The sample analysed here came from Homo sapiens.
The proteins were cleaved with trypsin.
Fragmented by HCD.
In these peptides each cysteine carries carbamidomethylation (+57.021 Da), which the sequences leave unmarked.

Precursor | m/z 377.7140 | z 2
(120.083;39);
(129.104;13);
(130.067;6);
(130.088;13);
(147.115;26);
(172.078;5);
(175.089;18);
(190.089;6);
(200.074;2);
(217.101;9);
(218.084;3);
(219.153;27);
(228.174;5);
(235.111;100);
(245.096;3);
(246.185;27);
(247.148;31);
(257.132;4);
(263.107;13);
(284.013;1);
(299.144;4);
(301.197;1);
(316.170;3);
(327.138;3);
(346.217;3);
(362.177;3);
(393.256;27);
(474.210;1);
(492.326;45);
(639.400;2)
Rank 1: DFVFVK (95%)
Modified residues: none
Theoretical neutral mass: 753.4061 Da
Precursor error: +9.7 ppm
Share of listed intensity explained: 85%
Bond coverage: 5 of 5
Protein's organism: Homo sapiens
Neutral mass: 753.413 Da
Peak labels: [(120.083, "imm(F)"), (129.104, "y1-H2O"), (130.088, "y1-NH3"), (147.115, "y1"), (219.153, "internal-FV-CO"), (228.174, "y2-H2O"), (235.111, "a2"), (245.096, "b2-H2O"), (246.185, "y2"), (247.148, "internal-FV"), (263.107, "b2"), (346.217, "internal-VFV"), (362.177, "b3"), (393.256, "y3"), (492.326, "y4"), (639.400, "y5")]